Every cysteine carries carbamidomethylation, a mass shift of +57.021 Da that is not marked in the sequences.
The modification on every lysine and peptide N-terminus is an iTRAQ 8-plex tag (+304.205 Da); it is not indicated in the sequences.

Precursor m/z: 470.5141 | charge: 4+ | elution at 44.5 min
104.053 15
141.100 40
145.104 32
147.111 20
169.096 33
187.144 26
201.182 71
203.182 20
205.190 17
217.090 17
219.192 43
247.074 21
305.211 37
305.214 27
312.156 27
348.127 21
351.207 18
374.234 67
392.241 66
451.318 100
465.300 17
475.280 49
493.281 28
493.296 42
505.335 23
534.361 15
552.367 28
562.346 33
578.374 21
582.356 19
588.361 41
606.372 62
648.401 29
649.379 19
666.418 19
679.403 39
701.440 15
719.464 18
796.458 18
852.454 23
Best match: STLMDTLFNTK
Est. probability: 99%
PTMs: only the fixed ones
Molecular formula: C69[13C]14H139N19[15N]2O25S
Monoisotopic mass: 1878.0382 Da
Share of listed intensity explained: 48%
Bond coverage: 7 of 10
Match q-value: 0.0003
Precursor neutral mass: 1878.027 Da
Order not shown by the fragments: M4-D5, T6-F8
Interpreted peaks:
104.053 15 imm. M
141.100 40 unassigned
145.104 32 unassigned
147.111 20 unassigned
169.096 33 unassigned
187.144 26 unassigned
201.182 71 unassigned
203.182 20 unassigned
205.190 17 unassigned
217.090 17 unassigned
219.192 43 unassigned
247.074 21 MD internal
305.211 37 unassigned
305.214 27 tag ion
312.156 27 unassigned
348.127 21 unassigned
351.207 18 unassigned
374.234 67 unassigned
392.241 66 b1
451.318 100 y1
465.300 17 a2
475.280 49 b2-H2O
493.281 28 unassigned
493.296 42 b2
505.335 23 unassigned
534.361 15 y2-H2O
552.367 28 y2
562.346 33 unassigned
578.374 21 a3
582.356 19 unassigned
588.361 41 b3-H2O
606.372 62 b3
648.401 29 y3-H2O
649.379 19 y3-NH3
666.418 19 y3
679.403 39 unassigned
701.440 15 unassigned
719.464 18 unassigned
796.458 18 y4-NH3
852.454 23 b5

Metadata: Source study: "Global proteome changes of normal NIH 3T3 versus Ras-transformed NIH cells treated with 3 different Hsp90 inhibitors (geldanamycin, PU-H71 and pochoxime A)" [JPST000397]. Sample origin: Mus musculus. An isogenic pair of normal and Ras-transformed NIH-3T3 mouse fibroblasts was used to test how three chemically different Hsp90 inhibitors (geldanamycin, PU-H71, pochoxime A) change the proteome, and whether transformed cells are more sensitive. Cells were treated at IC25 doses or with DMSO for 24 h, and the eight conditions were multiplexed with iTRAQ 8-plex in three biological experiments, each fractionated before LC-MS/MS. Conditions of this sample: material: cultured fibroblast cells; time: 24 h treatment; medium: DMEM with 10% fetal bovine serum; mixed in run: normal NIH-3T3 and Ras-transformed NIH-3T3 cells treated with vehicle (DMSO), geldanamycin, PU-H71 or pochoxime A. Protein cleavage by trypsin. Measured on TripleTOF 5600.